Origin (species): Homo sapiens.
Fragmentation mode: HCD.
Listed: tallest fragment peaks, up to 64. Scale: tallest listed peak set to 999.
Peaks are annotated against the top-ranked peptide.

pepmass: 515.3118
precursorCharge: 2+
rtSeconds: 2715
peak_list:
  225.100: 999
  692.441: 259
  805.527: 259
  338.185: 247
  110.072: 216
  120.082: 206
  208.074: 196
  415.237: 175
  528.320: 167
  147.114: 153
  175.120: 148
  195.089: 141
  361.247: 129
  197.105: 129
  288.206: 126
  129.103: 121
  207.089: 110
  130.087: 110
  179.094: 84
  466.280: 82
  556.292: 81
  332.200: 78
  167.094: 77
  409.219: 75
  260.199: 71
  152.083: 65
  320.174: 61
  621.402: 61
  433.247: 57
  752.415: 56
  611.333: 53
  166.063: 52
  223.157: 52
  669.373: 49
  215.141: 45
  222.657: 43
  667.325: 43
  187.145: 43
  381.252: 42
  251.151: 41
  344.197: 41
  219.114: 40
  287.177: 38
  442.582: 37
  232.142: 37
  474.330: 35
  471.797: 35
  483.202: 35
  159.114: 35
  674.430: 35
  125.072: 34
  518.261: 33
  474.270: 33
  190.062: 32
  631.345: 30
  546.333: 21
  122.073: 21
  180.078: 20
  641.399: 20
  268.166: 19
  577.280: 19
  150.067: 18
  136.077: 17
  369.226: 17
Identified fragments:
  147.114 y1+
  260.199 y2+
  361.247 y3+
  474.330 y4+
  621.402 y5+
  692.441 y6+
  805.527 y7+
  471.797 y8++
  225.100 b2+
  338.185 b3+
  409.219 b4+
  556.292 b5+
  669.373 b6+
  129.103 y1-H2O+
  130.087 y1-NH3+
  674.430 y6-H2O+
  207.089 b2-H2O+
  320.174 b3-H2O+
  752.415 b7-H2O+
  197.105 a2+
  187.145 internal-LT-CO
  215.141 internal-LT
  219.114 internal-AF
  223.157 internal-HI-CO
  251.151 internal-HI
  332.200 internal-IAF
  433.247 internal-AFLT
  110.072 immonium H
  120.082 immonium F
Likeliest peptide: SHIAFLTIK
Conf.: very high, 99%
Formula: C49H80N12O12; Theoretical neutral mass: 1028.6019 Da; Precursor mass error: +7.0 ppm; Bonds covered: 8 of 8; Measured neutral mass: 1028.609 Da; Residues whose order the peaks leave open: none